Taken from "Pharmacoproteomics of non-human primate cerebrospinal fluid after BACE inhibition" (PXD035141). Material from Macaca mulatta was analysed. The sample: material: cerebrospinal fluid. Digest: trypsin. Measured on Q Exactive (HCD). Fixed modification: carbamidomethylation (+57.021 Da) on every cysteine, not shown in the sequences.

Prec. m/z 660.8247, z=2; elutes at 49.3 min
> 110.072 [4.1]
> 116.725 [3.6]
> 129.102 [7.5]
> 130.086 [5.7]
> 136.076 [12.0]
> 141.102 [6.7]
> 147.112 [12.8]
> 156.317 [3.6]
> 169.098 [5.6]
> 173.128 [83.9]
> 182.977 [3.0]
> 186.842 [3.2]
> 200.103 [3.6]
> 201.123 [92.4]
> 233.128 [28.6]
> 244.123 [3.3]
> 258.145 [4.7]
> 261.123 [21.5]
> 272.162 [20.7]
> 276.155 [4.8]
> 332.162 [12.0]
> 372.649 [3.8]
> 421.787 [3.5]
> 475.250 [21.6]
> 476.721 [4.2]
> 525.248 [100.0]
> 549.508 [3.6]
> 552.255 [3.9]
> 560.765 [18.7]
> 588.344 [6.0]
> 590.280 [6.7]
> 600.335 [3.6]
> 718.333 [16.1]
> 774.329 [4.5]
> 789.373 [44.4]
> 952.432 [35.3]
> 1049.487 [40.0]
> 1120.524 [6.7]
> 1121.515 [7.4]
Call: SLAPYAQDAQEK (99%)
Modifications: none; Monoisotopic mass: 1319.6357 Da; Mass error: -0.7 ppm; Intensity explained: 92%; Bonds covered: 9 of 11; Neutral mass: 1319.635 Da; Order taken from the database: S1-L2, A9-Q10
Interpreted peaks: y1-H2O = 129.102, y1-NH3 = 130.086, immonium Y = 136.076, internal AP-CO = 141.102, y1 = 147.112, internal AP = 169.098, a2 = 173.128, internal AQ = 200.103, b2 = 201.123, internal PY-CO = 233.128, y2-H2O = 258.145, internal PY = 261.123, b3 = 272.162, y2 = 276.155, internal APY = 332.162, y4 = 475.250, y8++ = 476.721, y9++ = 525.248, y10-NH3++ = 552.255, y10++ = 560.765, y5 = 590.280, y6 = 718.333, y7 = 789.373, y8 = 952.432, y9 = 1049.487, y10 = 1120.524